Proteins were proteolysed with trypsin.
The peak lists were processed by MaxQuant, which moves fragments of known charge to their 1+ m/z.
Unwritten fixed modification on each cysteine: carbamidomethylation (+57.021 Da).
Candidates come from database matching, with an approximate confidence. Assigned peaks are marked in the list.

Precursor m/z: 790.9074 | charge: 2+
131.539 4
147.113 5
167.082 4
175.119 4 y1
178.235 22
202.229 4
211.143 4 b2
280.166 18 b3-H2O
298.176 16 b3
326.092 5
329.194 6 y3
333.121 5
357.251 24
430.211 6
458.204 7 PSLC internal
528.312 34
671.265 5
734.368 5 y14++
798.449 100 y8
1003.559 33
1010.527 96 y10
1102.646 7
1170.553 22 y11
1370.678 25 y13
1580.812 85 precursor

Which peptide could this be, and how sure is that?
LPSLCPDPVTTAPGR
Estimated probability: 99%
Lower-ranked matches: none in contention

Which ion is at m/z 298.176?
The ion b3 accounts for m/z 298.176: the first 3 residues (LPS), charge 1+.